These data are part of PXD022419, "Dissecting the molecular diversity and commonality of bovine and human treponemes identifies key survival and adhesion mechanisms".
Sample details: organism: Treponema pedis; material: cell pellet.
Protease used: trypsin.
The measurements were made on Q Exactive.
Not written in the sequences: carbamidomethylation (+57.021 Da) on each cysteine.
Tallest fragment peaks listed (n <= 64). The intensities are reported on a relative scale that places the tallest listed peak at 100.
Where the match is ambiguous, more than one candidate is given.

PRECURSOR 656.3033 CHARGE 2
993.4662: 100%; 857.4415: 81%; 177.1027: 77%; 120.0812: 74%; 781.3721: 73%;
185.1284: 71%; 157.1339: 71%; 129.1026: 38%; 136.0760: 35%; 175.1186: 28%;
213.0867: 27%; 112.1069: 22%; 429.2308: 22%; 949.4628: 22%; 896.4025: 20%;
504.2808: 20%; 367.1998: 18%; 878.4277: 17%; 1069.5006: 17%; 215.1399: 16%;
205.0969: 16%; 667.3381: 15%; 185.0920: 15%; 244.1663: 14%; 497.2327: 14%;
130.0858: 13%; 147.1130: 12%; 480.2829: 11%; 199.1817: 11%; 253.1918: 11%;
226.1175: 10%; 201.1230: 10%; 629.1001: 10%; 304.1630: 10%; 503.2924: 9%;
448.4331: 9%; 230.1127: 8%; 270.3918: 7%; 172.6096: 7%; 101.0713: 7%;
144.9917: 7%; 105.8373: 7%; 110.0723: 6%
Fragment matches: 175.1186: y1, 304.1630: y2, 504.2808: y4, 667.3381: y5, 781.3721: y6, 896.4025: y7, 993.4662: y8, 497.2327: y8 2+, 205.0969: b2, 177.1027: a2, 185.0920: internal-PD-CO, 201.1230: internal-TV, 213.0867: internal-PD, 120.0812: imm F, 136.0760: imm Y
Rank 1: GFNPDNYTVER - 0.99
Precursor error: +2.2 ppm
Explained intensity: 49%
Cleavages seen: 8 of 10
Source protein: Protease 2 (ptrB, S5ZKZ4)
Position in protein: 447-457
Precursor neutral mass: 1310.592 Da
Cleavage: one end was not made by the enzyme
Order not shown by the fragments: G1-F2, T8-V9